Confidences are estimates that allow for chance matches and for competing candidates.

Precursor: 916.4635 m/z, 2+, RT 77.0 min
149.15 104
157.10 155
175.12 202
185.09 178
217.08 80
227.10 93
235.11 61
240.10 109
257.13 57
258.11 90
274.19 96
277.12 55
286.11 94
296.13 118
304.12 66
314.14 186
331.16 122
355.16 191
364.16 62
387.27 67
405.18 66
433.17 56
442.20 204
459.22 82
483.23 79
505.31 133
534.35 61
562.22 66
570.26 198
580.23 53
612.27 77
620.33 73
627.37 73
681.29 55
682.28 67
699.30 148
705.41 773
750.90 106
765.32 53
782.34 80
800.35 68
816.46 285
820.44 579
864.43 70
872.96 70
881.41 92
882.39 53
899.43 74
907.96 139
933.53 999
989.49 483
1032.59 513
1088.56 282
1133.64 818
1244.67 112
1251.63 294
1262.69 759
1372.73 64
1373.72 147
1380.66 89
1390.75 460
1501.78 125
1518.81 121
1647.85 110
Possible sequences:
1. SPEQQETVLDGNFIVR [confident, 99%]
Modified residues: none
Molecular formula: C79H126N22O28
Precursor error: +0.7 ppm
Intensity explained: 75%
Neutral mass: 1830.912 Da
Residues whose order the peaks leave open: G11-N12
Ion assignments: 175.12 -> y1, 274.19 -> y2, 387.27 -> y3, 534.35 -> y4, 705.41 -> y6, 820.44 -> y7, 933.53 -> y8, 1032.59 -> y9, 1133.64 -> y10, 1262.69 -> y11, 1390.75 -> y12, 1518.81 -> y13, 1647.85 -> y14, 872.96 -> y15(2+), 185.09 -> b2, 314.14 -> b3, 442.20 -> b4, 570.26 -> b5, 699.30 -> b6, 800.35 -> b7, 1244.67 -> y11-H2O, 1372.73 -> y12-H2O, 1373.72 -> y12-NH3, 1501.78 -> y13-NH3, 750.90 -> y13-H2O(2+), 296.13 -> b3-H2O, 681.29 -> b6-H2O, 682.28 -> b6-NH3, 782.34 -> b7-H2O, 881.41 -> b8-H2O, 882.39 -> b8-NH3, 157.10 -> a2, 907.96 -> precursor-NH3(2+), 227.10 -> PE internal, 240.10 -> EQ-H2O internal, 257.13 -> QQ internal, 258.11 -> EQ internal, 355.16 -> PEQ internal, 483.23 -> PEQQ internal, 612.27 -> PEQQE internal

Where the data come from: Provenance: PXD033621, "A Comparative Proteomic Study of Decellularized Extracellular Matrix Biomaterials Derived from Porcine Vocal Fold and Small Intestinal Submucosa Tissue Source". Derived from Sus scrofa. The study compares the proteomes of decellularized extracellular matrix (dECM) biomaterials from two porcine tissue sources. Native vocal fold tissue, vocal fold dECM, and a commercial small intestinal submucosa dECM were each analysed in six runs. Vocal fold dECM made by NaCl lysis, nuclease and isopropanol washes, then cryomilling. Lysates run as a single stacking gel band, reduced with DTT, alkylated with iodoacetic acid, trypsin digested. Nano-LC C18 3 h gradient, Orbitrap Fusion, HCD top speed. The sample: material: small intestinal submucosa; treatment: decellularized (commercial). Protein digestion was performed with trypsin. Acquired on Orbitrap Fusion.